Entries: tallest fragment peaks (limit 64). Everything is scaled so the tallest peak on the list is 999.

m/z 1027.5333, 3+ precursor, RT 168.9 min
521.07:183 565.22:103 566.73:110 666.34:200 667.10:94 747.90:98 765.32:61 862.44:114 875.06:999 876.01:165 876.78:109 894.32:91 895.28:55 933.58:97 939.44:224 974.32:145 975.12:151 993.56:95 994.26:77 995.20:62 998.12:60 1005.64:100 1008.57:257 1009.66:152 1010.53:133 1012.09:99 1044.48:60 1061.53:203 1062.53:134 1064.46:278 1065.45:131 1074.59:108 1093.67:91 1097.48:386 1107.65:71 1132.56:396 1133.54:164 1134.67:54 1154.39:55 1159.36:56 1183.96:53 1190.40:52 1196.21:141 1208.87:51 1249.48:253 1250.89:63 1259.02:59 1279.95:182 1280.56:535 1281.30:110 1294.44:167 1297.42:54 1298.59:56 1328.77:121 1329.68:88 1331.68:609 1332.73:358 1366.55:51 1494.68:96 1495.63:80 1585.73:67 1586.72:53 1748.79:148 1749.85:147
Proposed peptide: [+229.1629]-VSGELFAQAPVEQYPGIAVETVTDSSR selected as M+1 (fairly high, 85%)
Modifications: a TMT 6/10/11-plex tag on the N-terminus | Elemental formula: C133[13C]4H216N33[15N]O46 | Backbone bonds with an ion: 13 of 26 | Protein: Adaptin ear-binding coat-associated protein 1 (NECAP1, Q8NC96) | Location: 64-90 | Taxon: Homo sapiens | Neutral mass: 3079.578 Da (M+1 peak) | Stretches of unproven order: V1-F6, P10-V11, E12-Q13, P15-I17, T23-R27
Peak identities: 565.22 (y5+), 765.32 (y7+), 894.32 (y8+), 993.56 (y9+), 1064.46 (y10+), 1331.68 (y13+), 666.34 (y13++), 1494.68 (y14+), 747.90 (y14++), 974.32 (y18++), 862.44 (b6+), 933.58 (b7+), 1061.53 (b8+), 1132.56 (b9+), 566.73 (b9++), 1328.77 (b11+), 1585.73 (b13+), 1748.79 (b14+), 875.06 (b14++), 1008.57 (b17++), 1093.67 (b19++), 1208.87 (b21++), 895.28 (y8+ isotope), 1062.53 (b8+ isotope), 1065.45 (y10+ isotope), 1133.54 (b9+ isotope), 1329.68 (b11+ isotope), 1495.63 (y14+ isotope), 1586.72 (b13+ isotope), 1749.85 (b14+ isotope)

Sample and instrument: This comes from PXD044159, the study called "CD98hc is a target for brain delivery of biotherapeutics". Sample from Homo sapiens. The protease used was trypsin. Note that the data were acquired on Orbitrap Fusion with CID fragmentation. MS2 resolution: low (0.5 m/z tolerance).